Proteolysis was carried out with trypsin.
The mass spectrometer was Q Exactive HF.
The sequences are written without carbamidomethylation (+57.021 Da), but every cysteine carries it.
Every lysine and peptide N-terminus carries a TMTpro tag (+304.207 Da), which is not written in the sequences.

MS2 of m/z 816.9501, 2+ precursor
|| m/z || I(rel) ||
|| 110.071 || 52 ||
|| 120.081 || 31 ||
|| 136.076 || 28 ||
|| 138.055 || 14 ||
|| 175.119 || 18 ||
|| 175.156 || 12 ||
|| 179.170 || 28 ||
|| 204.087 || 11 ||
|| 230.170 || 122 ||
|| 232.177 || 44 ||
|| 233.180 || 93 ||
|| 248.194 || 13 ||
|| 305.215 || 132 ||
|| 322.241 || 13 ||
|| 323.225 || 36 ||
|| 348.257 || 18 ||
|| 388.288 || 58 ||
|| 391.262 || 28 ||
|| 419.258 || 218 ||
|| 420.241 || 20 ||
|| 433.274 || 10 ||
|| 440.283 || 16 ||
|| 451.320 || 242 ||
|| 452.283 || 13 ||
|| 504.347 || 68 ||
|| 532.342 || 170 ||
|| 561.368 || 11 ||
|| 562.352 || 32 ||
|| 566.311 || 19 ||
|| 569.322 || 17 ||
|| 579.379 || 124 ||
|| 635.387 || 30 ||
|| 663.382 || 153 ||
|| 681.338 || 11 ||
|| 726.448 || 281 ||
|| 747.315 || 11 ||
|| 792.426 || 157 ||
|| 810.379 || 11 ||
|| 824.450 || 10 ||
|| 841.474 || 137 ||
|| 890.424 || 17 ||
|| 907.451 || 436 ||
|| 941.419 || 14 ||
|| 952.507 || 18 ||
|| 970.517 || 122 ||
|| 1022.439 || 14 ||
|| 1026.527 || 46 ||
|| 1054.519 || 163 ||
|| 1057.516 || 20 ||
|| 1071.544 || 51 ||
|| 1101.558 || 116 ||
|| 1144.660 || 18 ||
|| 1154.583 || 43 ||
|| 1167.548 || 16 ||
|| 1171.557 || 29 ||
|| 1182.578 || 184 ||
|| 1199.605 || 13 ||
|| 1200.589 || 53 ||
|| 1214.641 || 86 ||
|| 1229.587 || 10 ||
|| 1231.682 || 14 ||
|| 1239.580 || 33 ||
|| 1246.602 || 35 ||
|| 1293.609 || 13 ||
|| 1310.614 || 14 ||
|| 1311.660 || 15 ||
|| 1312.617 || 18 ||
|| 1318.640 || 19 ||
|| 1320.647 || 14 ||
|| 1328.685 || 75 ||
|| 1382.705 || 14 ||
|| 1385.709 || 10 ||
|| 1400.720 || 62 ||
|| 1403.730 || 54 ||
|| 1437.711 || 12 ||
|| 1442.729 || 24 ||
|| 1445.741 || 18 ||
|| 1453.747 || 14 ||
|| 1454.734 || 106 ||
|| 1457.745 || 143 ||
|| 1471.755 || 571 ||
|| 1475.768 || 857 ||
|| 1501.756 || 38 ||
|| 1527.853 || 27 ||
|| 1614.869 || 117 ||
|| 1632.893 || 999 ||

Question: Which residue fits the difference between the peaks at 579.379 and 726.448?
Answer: Delta = 147.069; match: phenylalanine (F) (residue mass 147.068).

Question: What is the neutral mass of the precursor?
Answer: From (m/z − 1.00728) × 2 we get 1631.886 Da.

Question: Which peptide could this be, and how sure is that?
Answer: NLMEDFQK
Chance of being right: 0.99

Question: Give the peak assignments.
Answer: 120.08 = immonium F | 305.22 = whole tag | 391.26 = a1 | 419.26 = b1 | 451.32 = y1 | 504.35 = a2 | 532.34 = b2 | 561.37 = y2-18 | 562.35 = y2-17 | 579.38 = y2 | 635.39 = a3 | 663.38 = b3 | 726.45 = y3 | 792.43 = b4 | 824.45 = y4-17 | 841.47 = y4 | 890.42 = b5-17 | 907.45 = b5 | 952.51 = y5-18 | 970.52 = y5 | 1026.53 = a6 | 1054.52 = b6 | 1101.56 = y6 | 1154.58 = a7 | 1182.58 = b7 | 1214.64 = y7 | 1632.89 = prec

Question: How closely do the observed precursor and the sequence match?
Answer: Compared with the calculated m/z (816.9492), the error amounts to +1.1 ppm.

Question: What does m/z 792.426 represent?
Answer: What appears at m/z 792.426 is b4, namely the first 4 residues (NLME), charge 1+.

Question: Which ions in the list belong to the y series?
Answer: y1, y2, y3, y4, y5, y6 and y7.